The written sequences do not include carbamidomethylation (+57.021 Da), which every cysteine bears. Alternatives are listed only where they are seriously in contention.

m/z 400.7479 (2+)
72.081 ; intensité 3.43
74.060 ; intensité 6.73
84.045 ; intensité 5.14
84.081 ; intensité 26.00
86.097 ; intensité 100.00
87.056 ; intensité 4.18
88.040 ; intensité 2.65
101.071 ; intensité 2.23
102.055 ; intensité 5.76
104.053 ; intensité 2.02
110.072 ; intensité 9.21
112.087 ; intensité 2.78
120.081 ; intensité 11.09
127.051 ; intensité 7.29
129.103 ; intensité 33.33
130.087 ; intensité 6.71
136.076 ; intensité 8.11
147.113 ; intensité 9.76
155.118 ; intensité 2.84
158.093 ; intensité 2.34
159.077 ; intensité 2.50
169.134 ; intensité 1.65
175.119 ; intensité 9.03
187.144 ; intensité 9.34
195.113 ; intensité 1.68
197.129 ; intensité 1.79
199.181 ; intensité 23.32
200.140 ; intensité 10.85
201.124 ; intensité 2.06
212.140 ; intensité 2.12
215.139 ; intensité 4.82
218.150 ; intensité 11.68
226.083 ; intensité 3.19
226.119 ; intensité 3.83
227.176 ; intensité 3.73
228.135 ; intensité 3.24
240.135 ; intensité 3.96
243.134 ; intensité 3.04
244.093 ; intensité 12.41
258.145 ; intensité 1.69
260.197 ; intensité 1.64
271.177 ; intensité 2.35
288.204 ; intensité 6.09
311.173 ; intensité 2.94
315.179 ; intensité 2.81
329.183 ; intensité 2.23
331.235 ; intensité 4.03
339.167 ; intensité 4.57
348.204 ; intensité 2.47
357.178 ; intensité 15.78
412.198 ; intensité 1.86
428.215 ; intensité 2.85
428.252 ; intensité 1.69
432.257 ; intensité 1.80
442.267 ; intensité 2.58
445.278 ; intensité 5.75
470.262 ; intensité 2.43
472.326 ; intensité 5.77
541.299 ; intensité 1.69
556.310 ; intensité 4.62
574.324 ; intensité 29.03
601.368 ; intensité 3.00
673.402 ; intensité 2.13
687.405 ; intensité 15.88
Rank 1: LAN(deam)GILAK
Estimated probability: 99%
Alternatives: none found
Mods: deamidation on N3
Calculated mass: 799.4804 Da
Error: +1.1 ppm
Residues whose order the peaks leave open: A2-G4
Assignments:
72.081 ; intensité 3.43 = n/a
74.060 ; intensité 6.73 = n/a
84.045 ; intensité 5.14 = n/a
84.081 ; intensité 26.00 = imm(K-NH3)
86.097 ; intensité 100.00 = imm(L/I)
87.056 ; intensité 4.18 = n/a
88.040 ; intensité 2.65 = n/a
101.071 ; intensité 2.23 = n/a
102.055 ; intensité 5.76 = n/a
104.053 ; intensité 2.02 = n/a
110.072 ; intensité 9.21 = n/a
112.087 ; intensité 2.78 = n/a
120.081 ; intensité 11.09 = n/a
127.051 ; intensité 7.29 = n/a
129.103 ; intensité 33.33 = y1-H2O
130.087 ; intensité 6.71 = y1-NH3
136.076 ; intensité 8.11 = n/a
147.113 ; intensité 9.76 = y1
155.118 ; intensité 2.84 = n/a
158.093 ; intensité 2.34 = n/a
159.077 ; intensité 2.50 = n/a
169.134 ; intensité 1.65 = n/a
175.119 ; intensité 9.03 = n/a
187.144 ; intensité 9.34 = n/a
195.113 ; intensité 1.68 = n/a
197.129 ; intensité 1.79 = n/a
199.181 ; intensité 23.32 = n/a
200.140 ; intensité 10.85 = y2-H2O
201.124 ; intensité 2.06 = y2-NH3
212.140 ; intensité 2.12 = n/a
215.139 ; intensité 4.82 = n/a
218.150 ; intensité 11.68 = y2
226.083 ; intensité 3.19 = n/a
226.119 ; intensité 3.83 = n/a
227.176 ; intensité 3.73 = n/a
228.135 ; intensité 3.24 = n/a
240.135 ; intensité 3.96 = n/a
243.134 ; intensité 3.04 = n/a
244.093 ; intensité 12.41 = int. AN(deam)G
258.145 ; intensité 1.69 = n/a
260.197 ; intensité 1.64 = n/a
271.177 ; intensité 2.35 = n/a
288.204 ; intensité 6.09 = n/a
311.173 ; intensité 2.94 = n/a
315.179 ; intensité 2.81 = n/a
329.183 ; intensité 2.23 = a4
331.235 ; intensité 4.03 = y3
339.167 ; intensité 4.57 = b4-H2O
348.204 ; intensité 2.47 = n/a
357.178 ; intensité 15.78 = b4
412.198 ; intensité 1.86 = n/a
428.215 ; intensité 2.85 = n/a
428.252 ; intensité 1.69 = n/a
432.257 ; intensité 1.80 = n/a
442.267 ; intensité 2.58 = a5
445.278 ; intensité 5.75 = n/a
470.262 ; intensité 2.43 = b5
472.326 ; intensité 5.77 = n/a
541.299 ; intensité 1.69 = n/a
556.310 ; intensité 4.62 = n/a
574.324 ; intensité 29.03 = n/a
601.368 ; intensité 3.00 = n/a
673.402 ; intensité 2.13 = n/a
687.405 ; intensité 15.88 = y7

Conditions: The sample originates from Borreliella burgdorferi. Conditions of this sample: run type: fraction series; strain: B31-5A4; extract: total proteome, high pH reversed-phase fractionation; fraction: fraction 13.